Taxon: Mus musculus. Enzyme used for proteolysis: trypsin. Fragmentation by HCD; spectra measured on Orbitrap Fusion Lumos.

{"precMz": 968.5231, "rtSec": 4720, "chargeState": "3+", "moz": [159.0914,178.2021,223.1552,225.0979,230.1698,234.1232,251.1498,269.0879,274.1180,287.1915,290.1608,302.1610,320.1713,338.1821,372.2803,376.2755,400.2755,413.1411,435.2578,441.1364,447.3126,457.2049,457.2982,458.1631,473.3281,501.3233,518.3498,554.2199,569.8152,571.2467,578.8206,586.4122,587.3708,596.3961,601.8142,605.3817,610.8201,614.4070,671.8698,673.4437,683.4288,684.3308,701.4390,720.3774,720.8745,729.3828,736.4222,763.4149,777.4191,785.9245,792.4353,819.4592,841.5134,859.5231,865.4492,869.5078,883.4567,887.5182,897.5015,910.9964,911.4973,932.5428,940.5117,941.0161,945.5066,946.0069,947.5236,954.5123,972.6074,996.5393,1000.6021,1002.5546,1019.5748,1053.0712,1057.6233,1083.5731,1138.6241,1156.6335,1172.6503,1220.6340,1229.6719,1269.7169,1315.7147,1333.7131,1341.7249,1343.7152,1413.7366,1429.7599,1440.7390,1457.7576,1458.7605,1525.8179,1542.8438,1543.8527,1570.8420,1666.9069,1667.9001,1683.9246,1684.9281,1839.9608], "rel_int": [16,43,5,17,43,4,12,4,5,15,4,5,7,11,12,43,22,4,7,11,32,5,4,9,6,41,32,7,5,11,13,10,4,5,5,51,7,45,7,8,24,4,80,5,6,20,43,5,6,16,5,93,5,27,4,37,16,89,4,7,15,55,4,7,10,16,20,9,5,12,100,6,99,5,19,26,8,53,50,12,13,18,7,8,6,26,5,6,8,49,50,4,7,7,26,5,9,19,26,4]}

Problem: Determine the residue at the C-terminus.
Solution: Residue: lysine (K).

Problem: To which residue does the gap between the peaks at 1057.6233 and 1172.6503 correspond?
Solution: gap=115.0270; residue=aspartate (D); residue mass=115.0269

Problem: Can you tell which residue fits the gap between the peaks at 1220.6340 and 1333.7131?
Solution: The spacing of 113.0791 matches leucine or isoleucine (L/I), whose residue mass is 113.0841.

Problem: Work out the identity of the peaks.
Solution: 376.2755 = y1; 447.3126 = y2; 518.3498 = y3; 605.3817 = y4; 736.4222 = y5; 883.4567 = y6; 996.5393 = y7; 1083.5731 = y8; 1220.6340 = y9; 610.8201 = y9 2+; 1333.7131 = y10; 287.1915 = b1; 400.2755 = b2; 501.3233 = b3; 614.4070 = b4; 701.4390 = b5; 887.5182 = b6; 1000.6021 = b7; 1057.6233 = b8; 1172.6503 = b9; 1229.6719 = b10; 1343.7152 = b11; 1457.7576 = b12; 1570.8420 = b13; 1683.9246 = b14; 910.9964 = b15 2+; 954.5123 = b16 2+; 587.3708 = y4-H2O; 819.4592 = y6-CH4SO; 865.4492 = y6-H2O; 932.5428 = y7-CH4SO; 1019.5748 = y8-CH4SO; 1156.6335 = y9-CH4SO; 578.8206 = y9-CH4SO 2+; 601.8142 = y9-H2O 2+; 1269.7169 = y10-CH4SO; 1315.7147 = y10-H2O; 1542.8438 = y12-H2O; 1667.9001 = y14-CH4SO; 1839.9608 = y16-CH4SO; 596.3961 = b4-H2O; 683.4288 = b5-H2O; 869.5078 = b6-H2O; 1440.7390 = b12-NH3; 1666.9069 = b14-NH3; 945.5066 = b16-H2O 2+; 946.0069 = b16-NH3 2+; 372.2803 = a2; 473.3281 = a3; 586.4122 = a4; 673.4437 = a5; 859.5231 = a6; 972.6074 = a7; 1429.7599 = a12; 223.1552 = internal-LH-CO; 225.0979 = internal-HS; 251.1498 = internal-LH; 274.1180 = internal-SW; 320.1713 = internal-LHS-H2O; 338.1821 = internal-LHS; 159.0914 = imm. W; 230.1698 = whole tag; 911.4973 = b15 2+ 13C; 1458.7605 = b12 13C; 1543.8527 = y12-H2O 13C; 1684.9281 = b14 13C

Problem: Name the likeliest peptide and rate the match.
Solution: (tmt)-GLTLSWIGDGNNILHSIM(ox)MSAAK(tmt) - very strong, 98%